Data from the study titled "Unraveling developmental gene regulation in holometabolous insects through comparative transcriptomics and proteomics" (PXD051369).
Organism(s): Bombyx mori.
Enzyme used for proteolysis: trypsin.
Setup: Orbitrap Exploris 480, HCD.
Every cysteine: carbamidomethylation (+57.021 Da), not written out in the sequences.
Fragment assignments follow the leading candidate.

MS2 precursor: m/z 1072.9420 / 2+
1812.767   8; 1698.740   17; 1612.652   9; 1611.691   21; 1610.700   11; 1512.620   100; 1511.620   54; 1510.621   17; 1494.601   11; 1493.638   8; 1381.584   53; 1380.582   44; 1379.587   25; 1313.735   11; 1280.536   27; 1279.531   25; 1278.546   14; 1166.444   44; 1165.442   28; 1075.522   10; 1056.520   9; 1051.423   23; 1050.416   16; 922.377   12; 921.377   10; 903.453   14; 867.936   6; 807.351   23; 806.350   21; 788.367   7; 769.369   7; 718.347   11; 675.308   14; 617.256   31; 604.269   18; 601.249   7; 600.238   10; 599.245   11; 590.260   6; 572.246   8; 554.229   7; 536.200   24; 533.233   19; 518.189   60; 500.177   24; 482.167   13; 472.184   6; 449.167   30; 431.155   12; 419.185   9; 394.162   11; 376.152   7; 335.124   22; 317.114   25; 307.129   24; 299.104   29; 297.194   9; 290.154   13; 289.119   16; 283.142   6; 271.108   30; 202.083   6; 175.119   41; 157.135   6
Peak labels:
mz,ion
175.119,y1
419.185,y3
533.233,y4
604.269,y5
675.308,y6
806.350,y7
921.377,y8
1050.416,y9
1165.442,y10
1379.587,y12
1510.621,y13
335.124,b2
449.167,b3
536.200,b4
1612.652,b14
317.114,b2-H2O
431.155,b3-H2O
518.189,b4-H2O
617.256,b5-H2O
307.129,a2
Potential peptides: {"(ac)-EYNSVMTLDEDMAANEDR": 0.85}
Mods: acetylation on the N-terminus
Theoretical neutral mass: 2143.8674 Da
Bond coverage: 14 of 17
Observed mass: 2143.869 Da